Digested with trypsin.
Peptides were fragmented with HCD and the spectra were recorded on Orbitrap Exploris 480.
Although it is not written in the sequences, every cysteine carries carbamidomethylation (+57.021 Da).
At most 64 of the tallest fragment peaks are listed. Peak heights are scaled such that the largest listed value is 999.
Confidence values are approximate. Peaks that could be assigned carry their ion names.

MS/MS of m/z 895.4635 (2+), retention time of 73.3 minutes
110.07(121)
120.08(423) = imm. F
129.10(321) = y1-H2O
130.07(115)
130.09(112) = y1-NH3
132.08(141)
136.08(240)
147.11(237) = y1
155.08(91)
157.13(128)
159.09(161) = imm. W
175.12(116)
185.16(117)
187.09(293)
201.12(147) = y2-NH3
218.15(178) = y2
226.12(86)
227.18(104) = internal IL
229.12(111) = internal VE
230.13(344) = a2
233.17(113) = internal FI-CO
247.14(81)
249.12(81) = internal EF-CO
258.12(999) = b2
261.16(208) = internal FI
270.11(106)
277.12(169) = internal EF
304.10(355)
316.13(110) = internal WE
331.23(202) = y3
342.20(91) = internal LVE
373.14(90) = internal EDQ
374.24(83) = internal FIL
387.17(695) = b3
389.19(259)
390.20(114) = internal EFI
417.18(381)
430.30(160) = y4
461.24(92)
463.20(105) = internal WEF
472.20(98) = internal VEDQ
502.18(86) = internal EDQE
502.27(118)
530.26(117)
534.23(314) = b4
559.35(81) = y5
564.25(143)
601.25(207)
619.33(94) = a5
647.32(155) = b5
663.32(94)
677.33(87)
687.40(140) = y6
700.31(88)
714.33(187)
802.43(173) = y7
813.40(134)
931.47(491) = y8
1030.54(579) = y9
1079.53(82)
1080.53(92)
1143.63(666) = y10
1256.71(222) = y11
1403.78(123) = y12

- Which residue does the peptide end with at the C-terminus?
  The residue is lysine (K).

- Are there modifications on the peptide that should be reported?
  No, nothing to report.

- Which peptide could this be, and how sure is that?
  AWEFILVEDQEVLAK
Confidence: 90%

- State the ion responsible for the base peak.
  Ion: b2. m/z: 258.12. Corresponds to the first 2 residues (AW), charge 1+.

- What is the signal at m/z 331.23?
  For m/z 331.23, the assignment is y3: the last 3 residues (LAK), charge 1+.